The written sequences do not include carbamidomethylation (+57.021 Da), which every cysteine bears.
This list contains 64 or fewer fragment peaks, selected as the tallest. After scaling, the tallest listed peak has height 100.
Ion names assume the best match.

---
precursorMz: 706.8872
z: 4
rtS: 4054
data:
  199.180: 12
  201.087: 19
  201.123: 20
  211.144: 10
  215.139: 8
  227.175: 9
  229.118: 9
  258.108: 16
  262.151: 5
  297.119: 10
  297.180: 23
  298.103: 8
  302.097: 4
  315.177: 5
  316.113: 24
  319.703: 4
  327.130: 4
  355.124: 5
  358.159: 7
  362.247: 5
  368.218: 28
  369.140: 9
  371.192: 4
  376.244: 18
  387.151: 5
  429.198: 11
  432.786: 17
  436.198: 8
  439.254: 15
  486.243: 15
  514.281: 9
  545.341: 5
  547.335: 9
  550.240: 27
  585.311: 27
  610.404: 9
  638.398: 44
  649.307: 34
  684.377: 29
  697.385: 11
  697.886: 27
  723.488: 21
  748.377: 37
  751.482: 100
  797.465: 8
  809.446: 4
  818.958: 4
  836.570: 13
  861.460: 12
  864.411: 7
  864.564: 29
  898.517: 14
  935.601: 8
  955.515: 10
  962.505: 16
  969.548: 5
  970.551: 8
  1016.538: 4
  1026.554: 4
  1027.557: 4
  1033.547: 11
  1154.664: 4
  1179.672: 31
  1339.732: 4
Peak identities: 436.198 (y3); 550.240 (y4); 649.307 (y5); 748.377 (y6); 861.460 (y7); 962.505 (y8); 1033.547 (y9); 315.177 (b3); 638.398 (b6); 319.703 (b6++); 751.482 (b7); 376.244 (b7++); 864.564 (b8); 432.786 (b8++); 935.601 (b9); 1179.672 (b11); 486.243 (y4-CH4SO); 585.311 (y5-CH4SO); 684.377 (y6-CH4SO); 797.465 (y7-CH4SO); 969.548 (y9-CH4SO); 1339.732 (y13-CH4SO); 610.404 (a6); 723.488 (a7); 836.570 (a8); 199.180 (int LL-CO); 201.087 (int AE); 201.123 (int DI-CO); 211.144 (int PL); 215.139 (int TL); 227.175 (int LL); 229.118 (int DI); 258.108 (int GEA); 298.103 (int AED-H2O); 316.113 (int AED); 358.159 (int EDI); 371.192 (int GEAL); 387.151 (int EGEA); 429.198 (int IAED)
Proposed sequence: ASRPLLIIAEDIEGEALATLVVNNM[Oxidation]R - 99%
Formula: C122H210N34O40S
Theoretical neutral mass: 2823.5164 Da
Precursor mass error: +1.2 ppm
Intensity explained: 75%
Protein: Chaperonin GroEL (groL1, B6ENX0)
Position in protein: 243-268
Protein's organism: Aliivibrio salmonicida
Order not shown by the fragments: A1-R3, P4-L6, E10-D11, I12-L17, N24-R26

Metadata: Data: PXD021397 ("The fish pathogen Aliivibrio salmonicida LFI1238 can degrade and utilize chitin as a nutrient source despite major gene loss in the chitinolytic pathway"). Taxon: Aliivibrio salmonicida LFI1238. Recorded for this sample: strain: LFI1238; medium: minimal medium with 1% beta-chitin as sole carbon source; time: mid-exponential phase. Digestion was done with trypsin. For these measurements the instrument was Q Exactive and fragmentation was done by HCD.